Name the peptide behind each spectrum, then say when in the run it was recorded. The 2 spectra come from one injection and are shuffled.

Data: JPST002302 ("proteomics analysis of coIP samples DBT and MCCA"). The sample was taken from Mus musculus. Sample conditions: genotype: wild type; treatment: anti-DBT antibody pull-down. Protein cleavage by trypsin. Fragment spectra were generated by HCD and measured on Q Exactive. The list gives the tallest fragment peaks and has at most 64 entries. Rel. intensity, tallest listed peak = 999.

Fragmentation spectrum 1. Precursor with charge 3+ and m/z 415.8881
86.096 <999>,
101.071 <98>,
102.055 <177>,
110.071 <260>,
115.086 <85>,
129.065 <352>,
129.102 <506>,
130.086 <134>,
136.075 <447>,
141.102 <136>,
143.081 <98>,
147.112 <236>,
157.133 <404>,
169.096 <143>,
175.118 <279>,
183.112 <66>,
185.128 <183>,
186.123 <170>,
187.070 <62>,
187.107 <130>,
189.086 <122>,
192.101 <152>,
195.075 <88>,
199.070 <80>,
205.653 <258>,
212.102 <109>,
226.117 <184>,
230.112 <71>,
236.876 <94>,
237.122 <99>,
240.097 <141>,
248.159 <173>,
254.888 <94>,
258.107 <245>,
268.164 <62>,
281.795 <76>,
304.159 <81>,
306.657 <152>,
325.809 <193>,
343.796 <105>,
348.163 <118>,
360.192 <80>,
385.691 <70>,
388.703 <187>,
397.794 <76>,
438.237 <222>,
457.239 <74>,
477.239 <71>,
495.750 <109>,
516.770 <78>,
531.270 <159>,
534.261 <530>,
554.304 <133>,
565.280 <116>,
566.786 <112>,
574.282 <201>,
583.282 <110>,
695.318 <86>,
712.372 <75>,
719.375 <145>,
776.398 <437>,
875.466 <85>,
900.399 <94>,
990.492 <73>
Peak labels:
175.118	y1 +R
477.239	y4 +SSQ
534.261	y5 +G
719.375	y6 +K[Carbamidomethyl]
360.192	y6++
776.398	y7 +G
388.703	y7++
875.466	y8 +V
438.237	y8++
990.492	y9 +D
495.750	y9++
531.270	y10++ +A
566.786	y11++ +A
185.128	b2 +LA
157.133	a2
258.107	internal AAD
457.239	internal DVGK[Carbamidomethyl]
86.096	Imm-L/I
101.071	Imm-Q
Top hit: LAADVGK[Carbamidomethyl]GSSQR
Chance of being right: 0.90
Other possibilities: -
Retention time: 6.1 min

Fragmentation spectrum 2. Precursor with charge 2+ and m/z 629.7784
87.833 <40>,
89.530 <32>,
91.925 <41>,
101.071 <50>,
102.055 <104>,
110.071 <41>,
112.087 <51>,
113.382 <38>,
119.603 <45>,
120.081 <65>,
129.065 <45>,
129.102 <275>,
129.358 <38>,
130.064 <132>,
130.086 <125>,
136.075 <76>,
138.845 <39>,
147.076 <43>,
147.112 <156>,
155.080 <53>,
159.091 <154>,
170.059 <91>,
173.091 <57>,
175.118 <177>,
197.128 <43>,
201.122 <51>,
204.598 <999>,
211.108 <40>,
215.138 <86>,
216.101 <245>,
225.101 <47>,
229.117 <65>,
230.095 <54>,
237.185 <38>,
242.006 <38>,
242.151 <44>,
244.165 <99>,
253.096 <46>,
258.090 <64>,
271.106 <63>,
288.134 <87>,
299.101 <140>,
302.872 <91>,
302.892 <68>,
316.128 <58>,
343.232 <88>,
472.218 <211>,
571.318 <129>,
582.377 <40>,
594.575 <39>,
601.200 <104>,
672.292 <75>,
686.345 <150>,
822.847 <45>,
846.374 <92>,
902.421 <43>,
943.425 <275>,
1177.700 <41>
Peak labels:
147.112	y1 +K
343.232	y3 +PV
571.318	y5 +NN
686.345	y6 +N[Deamidated]
846.374	y7 +C[Carbamidomethyl]
943.425	y8 +P
472.218	y8++
316.128	b2 +WE
129.102	y1-H2O
130.086	y1-NH3
288.134	a2
601.200	internal PC[Carbamidomethyl]N[Deamidated]NN
102.055	Imm-E
159.091	Imm-W
Top hit: WEPC[Carbamidomethyl]N[Deamidated]NNPVK
Chance of being right: 0.95
Other possibilities: -
Retention time: 13.7 min